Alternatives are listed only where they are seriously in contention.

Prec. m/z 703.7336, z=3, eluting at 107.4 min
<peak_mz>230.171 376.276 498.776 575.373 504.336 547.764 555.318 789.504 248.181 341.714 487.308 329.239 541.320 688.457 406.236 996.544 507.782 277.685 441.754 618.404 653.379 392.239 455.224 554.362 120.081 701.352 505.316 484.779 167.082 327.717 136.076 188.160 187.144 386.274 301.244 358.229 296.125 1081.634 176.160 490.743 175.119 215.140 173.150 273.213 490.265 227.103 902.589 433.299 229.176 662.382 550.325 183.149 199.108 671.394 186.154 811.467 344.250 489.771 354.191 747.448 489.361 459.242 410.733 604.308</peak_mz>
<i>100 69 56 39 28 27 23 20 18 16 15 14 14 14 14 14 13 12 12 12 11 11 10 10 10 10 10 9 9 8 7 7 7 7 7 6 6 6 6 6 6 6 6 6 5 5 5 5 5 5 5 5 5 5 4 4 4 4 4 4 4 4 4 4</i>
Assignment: (tmt)-RVS(ph)QEANLLTLAQK(tmt) (confidence 99%)
Modifications: a TMT 6/10/11-plex tag on the N-terminus, phosphorylation on S3 and a TMT 6/10/11-plex tag on K14
Molecular formula: C83[13C]8H160N23[15N]2O29P
Mass error: +1.4 ppm
Intensity explained: 65%
Backbone bonds with an ion: 10 of 13
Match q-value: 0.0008
Neutral mass: 2108.179 Da
Order not fixed by the main ion series: V2-E5
Annotation: 230.171 is cleaved tag | 376.276 is y1 | 498.776 is b7-98^2 | 575.373 is y3 | 504.336 is y2 | 547.764 is b7^2 | 555.318 is b8-98^2 | 789.504 is y5 | 341.714 is b4-98^2 | 487.308 is y2-17 | 688.457 is y4 | 406.236 is b5-98^2 | 996.544 is b7-98 | 277.685 is b3-98^2 | 441.754 is b6-98^2 | 455.224 is b5^2 | 554.362 is b3-98 | 187.144 is internal LT-28 | 386.274 is b1 | 490.743 is b6^2 | 215.140 is internal LT | 902.589 is y6 | 662.382 is b10-98^2 | 811.467 is b5-98 | 604.308 is b8^2

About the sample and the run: Material from Mus musculus was analysed. The study asks which phosphorylation sites in mouse cortical neurons depend on the kinase SLK. Cultured neurons were transduced with control or shRNA against Slk lentivirus (5 replicates each), TMT10plex-labelled, combined, phospho-enriched and fractionated, so each run holds all conditions mixed. Enzyme used for proteolysis: trypsin. The spectra come from Q Exactive, and fragmentation was by HCD.